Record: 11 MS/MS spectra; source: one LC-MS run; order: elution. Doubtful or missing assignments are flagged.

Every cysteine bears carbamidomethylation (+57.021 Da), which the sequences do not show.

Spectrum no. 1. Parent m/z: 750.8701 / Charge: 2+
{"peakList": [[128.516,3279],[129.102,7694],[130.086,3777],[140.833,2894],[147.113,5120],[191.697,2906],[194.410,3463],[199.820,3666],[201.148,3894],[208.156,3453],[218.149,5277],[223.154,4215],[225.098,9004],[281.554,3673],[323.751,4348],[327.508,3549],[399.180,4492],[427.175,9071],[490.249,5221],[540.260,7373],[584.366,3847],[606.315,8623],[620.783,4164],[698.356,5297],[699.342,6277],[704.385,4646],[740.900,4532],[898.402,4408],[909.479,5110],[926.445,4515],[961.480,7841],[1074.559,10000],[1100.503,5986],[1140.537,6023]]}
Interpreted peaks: 147.113: y(1) | 218.149: y(2) | 490.249: y(4) | 704.385: y(6) | 961.480: y(8) | 1074.559: y(9) | 606.315: y(10)(2+) | 427.175: b(4) | 540.260: b(5) | 399.180: b(7)(2+) | 898.402: b(8) | 1140.537: b(10) | 129.102: y(1)-H2O | 130.086: y(1)-NH3 | 225.098: SH internal
Sequence: AMSHIQETIEE(+14.02)AK
Est. probability: 70%
Alternative assignments: AMSHIQETIE(+14.02)EAK (20%)

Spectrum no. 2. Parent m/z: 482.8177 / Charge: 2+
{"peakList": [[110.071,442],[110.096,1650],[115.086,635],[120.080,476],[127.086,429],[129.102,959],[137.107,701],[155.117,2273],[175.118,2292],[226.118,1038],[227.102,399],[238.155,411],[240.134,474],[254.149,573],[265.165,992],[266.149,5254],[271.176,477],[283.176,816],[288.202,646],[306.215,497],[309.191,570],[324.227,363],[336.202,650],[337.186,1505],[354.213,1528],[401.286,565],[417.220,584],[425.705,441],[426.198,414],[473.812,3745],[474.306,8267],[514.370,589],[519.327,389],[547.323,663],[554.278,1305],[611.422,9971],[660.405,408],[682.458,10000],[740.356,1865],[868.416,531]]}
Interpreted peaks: 175.118: y(1) | 288.202: y(2) | 401.286: y(3) | 514.370: y(4) | 611.422: y(5) | 306.215: y(5)(2+) | 682.458: y(6) | 283.176: b(2) | 354.213: b(3) | 271.176: y(2)-NH3 | 265.165: b(2)-H2O | 266.149: b(2)-NH3 | 336.202: b(3)-H2O | 337.186: b(3)-NH3 | 547.323: b(5)-NH3 | 660.405: b(6)-NH3 | 127.086: a(1) | 473.812: precursor-H2O(2+) | 474.306: precursor-NH3(2+) | 324.227: PLI internal
Sequence: (+26.02)-QKAPLIIR
Est. probability: 75%

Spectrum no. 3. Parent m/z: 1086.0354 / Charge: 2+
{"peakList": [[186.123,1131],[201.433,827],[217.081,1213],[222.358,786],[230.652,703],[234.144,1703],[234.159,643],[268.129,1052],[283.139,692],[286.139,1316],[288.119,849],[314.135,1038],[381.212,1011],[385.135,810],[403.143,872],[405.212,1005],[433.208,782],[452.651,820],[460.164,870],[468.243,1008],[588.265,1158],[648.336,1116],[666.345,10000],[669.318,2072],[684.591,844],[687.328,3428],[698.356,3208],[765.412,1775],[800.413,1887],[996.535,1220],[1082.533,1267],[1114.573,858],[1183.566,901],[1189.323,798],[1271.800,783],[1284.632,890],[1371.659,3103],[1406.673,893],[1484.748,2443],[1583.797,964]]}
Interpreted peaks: 234.144: y(2) | 381.212: y(3) | 468.243: y(4) | 666.345: y(6) | 765.412: y(7) | 1082.533: y(10) | 1183.566: y(11) | 1284.632: y(12) | 1371.659: y(13) | 1484.748: y(14) | 1583.797: y(15) | 217.081: b(2) | 288.119: b(3) | 403.143: b(4) | 460.164: b(5) | 588.265: b(6) | 687.328: b(7) | 800.413: b(8) | 1406.673: b(14) | 648.336: y(6)-H2O | 385.135: b(4)-H2O | 669.318: b(7)-H2O | 186.123: GK internal | 268.129: PTS-H2O internal | 286.139: PTS internal | 433.208: PTSF internal
Sequence: TDADGKVISTTTTDVPTSFSK
Est. probability: 75%

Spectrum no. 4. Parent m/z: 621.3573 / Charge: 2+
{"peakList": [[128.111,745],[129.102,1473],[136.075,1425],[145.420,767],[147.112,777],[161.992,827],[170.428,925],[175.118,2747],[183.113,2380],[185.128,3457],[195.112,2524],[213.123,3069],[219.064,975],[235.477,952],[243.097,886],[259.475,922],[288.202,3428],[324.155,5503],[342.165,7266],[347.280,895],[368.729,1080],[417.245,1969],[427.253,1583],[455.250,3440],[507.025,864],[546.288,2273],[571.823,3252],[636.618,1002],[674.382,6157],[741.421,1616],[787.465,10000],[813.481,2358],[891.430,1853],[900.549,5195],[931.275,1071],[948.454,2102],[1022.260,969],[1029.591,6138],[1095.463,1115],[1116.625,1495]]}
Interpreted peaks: 175.118: y(1) | 288.202: y(2) | 417.245: y(3) | 546.288: y(4) | 674.382: y(5) | 787.465: y(6) | 900.549: y(7) | 1029.591: y(8) | 1116.625: y(9) | 213.123: b(2) | 342.165: b(3) | 455.250: b(4) | 195.112: b(2)-H2O | 324.155: b(3)-H2O | 185.128: a(2) | 427.253: a(4)
Sequence: (+26.02)-VSEIIKEEIR
Est. probability: 85%

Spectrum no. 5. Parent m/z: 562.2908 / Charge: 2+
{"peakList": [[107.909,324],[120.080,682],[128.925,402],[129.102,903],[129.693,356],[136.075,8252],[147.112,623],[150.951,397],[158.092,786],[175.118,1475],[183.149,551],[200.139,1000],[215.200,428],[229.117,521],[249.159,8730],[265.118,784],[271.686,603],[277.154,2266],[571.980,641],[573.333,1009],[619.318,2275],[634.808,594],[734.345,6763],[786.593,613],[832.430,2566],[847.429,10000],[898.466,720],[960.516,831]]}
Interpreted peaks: no assignments
Sequence: no confident match

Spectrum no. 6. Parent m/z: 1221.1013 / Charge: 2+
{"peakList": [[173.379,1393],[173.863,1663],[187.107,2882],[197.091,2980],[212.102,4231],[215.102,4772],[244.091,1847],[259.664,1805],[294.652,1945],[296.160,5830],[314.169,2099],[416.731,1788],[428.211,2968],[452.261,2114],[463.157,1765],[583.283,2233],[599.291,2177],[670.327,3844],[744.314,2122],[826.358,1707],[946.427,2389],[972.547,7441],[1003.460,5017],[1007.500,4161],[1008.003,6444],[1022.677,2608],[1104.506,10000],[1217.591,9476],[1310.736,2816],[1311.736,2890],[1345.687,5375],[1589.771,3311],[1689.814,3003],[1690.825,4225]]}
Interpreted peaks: 599.291: y(5) | 670.327: y(6) | 1003.460: y(9) | 1104.506: y(10) | 1217.591: y(11) | 1345.687: y(12) | 1689.814: y(15) | 1007.500: y(18)(2+) | 215.102: b(2) | 314.169: b(3) | 428.211: b(4) | 197.091: b(2)-H2O | 296.160: b(3)-H2O | 187.107: a(2) | 212.102: NP internal | 244.091: NE internal | 1008.003: y(18)(2+)+i | 1690.825: y(15)+i
Sequence: (+26.02)-STVNPNLTNEKITGFEAGYGFR
Est. probability: 85%

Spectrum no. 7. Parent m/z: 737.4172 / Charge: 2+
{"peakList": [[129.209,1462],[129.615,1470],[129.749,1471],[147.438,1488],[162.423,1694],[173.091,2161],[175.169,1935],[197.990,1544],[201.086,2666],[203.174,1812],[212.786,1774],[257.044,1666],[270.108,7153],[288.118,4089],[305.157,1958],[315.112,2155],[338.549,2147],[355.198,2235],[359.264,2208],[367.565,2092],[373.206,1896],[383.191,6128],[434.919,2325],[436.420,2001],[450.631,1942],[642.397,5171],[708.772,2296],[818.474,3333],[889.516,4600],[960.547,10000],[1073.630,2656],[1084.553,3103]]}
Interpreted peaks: 359.264: y(3) | 818.474: y(7) | 889.516: y(8) | 960.547: y(9) | 1073.630: y(10) | 201.086: b(2) | 288.118: b(3) | 270.108: b(3)-H2O | 383.191: b(4)-H2O | 173.091: a(2)
Sequence: AESLIAAGTW(+15.99)VLVK
Est. probability: 70%

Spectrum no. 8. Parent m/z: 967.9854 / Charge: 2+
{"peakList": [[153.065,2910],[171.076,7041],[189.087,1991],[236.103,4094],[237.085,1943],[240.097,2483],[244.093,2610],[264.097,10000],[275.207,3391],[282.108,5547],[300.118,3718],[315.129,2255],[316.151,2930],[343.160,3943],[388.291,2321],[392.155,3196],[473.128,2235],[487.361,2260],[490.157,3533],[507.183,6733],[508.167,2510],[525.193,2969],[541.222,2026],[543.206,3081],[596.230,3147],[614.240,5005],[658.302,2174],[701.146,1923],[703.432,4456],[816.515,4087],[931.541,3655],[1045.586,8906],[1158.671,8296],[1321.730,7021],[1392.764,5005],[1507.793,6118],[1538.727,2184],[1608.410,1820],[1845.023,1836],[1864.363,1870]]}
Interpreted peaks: 275.207: y(2) | 388.291: y(3) | 487.361: y(4) | 703.432: y(6) | 816.515: y(7) | 931.541: y(8) | 1045.586: y(9) | 1158.671: y(10) | 1321.730: y(11) | 1392.764: y(12) | 1507.793: y(13) | 300.118: b(2) | 543.206: b(4) | 614.240: b(5) | 282.108: b(2)-H2O | 525.193: b(4)-H2O | 596.230: b(5)-H2O | 244.093: QD internal | 315.129: QDA internal | 316.151: DIS internal | 343.160: IND internal
Sequence: (+42.01)-EQQDAYINDISEVIKK
Est. probability: 85%

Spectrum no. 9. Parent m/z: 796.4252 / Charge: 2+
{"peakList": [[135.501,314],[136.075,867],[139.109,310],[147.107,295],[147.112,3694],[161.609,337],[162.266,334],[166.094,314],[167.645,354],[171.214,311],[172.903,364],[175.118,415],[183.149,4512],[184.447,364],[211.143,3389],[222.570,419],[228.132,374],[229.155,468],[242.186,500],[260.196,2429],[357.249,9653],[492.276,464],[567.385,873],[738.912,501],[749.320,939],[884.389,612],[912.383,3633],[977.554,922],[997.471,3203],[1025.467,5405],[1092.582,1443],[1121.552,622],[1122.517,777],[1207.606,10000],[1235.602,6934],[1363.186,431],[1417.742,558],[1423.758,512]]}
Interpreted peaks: 147.112: y(1) | 260.196: y(2) | 357.249: y(3) | 567.385: y(5) | 738.912: y(12)(2+) | 749.320: b(6) | 912.383: b(7) | 1025.467: b(8) | 1122.517: b(9) | 1235.602: b(10) | 242.186: y(2)-H2O | 884.389: a(7) | 997.471: a(8) | 1207.606: a(10) | 183.149: LP-CO internal | 211.143: LP internal | 136.075: imm(Y)
Sequence: DDRNTFYLPIPLK
Est. probability: 99%

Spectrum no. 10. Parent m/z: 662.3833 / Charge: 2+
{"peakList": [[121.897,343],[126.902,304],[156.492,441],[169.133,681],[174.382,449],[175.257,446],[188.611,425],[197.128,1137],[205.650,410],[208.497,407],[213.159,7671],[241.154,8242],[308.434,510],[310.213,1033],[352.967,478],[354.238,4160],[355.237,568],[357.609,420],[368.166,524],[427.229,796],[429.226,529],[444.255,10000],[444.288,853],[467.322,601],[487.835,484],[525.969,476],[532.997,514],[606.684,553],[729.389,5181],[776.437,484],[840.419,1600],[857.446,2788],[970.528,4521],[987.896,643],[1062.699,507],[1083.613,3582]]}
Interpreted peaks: 444.255: y(4) | 729.389: y(7) | 857.446: y(8) | 429.226: y(8)(2+) | 970.528: y(9) | 1083.613: y(10) | 241.154: b(2) | 354.238: b(3) | 467.322: b(4) | 427.229: y(4)-NH3 | 840.419: y(8)-NH3 | 213.159: a(2)
Sequence: (+26.02)-TIILQGLDPATR
Est. probability: 35%

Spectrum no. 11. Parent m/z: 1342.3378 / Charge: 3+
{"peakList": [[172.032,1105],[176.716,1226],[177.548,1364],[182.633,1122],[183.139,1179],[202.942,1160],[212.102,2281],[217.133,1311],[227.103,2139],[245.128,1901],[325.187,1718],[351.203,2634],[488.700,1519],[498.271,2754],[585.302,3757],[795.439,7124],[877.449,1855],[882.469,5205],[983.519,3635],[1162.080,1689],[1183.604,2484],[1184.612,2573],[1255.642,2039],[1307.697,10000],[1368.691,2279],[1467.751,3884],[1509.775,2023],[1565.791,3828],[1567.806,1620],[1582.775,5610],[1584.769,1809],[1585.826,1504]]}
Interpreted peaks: no assignments
Sequence: no reliable match

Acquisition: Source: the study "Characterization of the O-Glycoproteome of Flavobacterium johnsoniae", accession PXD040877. Sample organism: Flavobacterium johnsoniae UW101. Experimental condition: strain: UW101; extract: SDS-PAGE gel bands, trypsin digest. Protease used: trypsin. These spectra were measured on Orbitrap Fusion Lumos.